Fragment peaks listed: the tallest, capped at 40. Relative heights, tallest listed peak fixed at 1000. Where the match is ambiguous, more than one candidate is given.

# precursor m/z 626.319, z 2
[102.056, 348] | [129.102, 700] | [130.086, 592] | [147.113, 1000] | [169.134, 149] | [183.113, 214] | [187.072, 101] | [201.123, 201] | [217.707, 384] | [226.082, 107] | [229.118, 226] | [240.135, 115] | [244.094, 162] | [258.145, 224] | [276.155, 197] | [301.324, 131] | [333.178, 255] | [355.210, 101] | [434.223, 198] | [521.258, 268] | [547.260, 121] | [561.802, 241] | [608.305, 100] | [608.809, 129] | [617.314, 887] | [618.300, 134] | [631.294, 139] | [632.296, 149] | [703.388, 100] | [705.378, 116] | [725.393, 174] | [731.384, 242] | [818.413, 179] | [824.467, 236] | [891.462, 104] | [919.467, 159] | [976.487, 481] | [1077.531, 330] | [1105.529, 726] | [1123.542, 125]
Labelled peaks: 102.056 is a1, 129.102 is y1-H2O, 130.086 is y1-NH3, 147.113 is y1, 183.113 is int(LS-H2O), 187.072 is int(GE), 201.123 is int(LS), 226.082 is b2-H2O, 244.094 is b2, 258.145 is y2-H2O, 276.155 is y2, 333.178 is y3, 434.223 is y4, 521.258 is y5, 547.260 is b4, 561.802 is y10^2, 617.314 is precursor-H2O^2, 618.300 is b5, 703.388 is a6, 705.378 is y7, 731.384 is b6, 818.413 is b7, 919.467 is b8, 976.487 is b9, 1077.531 is a10, 1105.529 is b10
Call: ENFRALSTGEK
Confidence: secure
Mods: none
Intensity explained: 79%
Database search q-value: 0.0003
Precursor neutral mass: 1250.623 Da

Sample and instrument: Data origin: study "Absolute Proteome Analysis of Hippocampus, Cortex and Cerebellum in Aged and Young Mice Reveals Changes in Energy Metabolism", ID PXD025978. The biological source of the sample is Mus musculus. Sample details: strain: C57BL/10J; extract: SDS lysate, MED FASP LysC and trypsin digest. The enzyme used for digestion was trypsin. Fragment spectra were generated by HCD and measured on Q Exactive HF.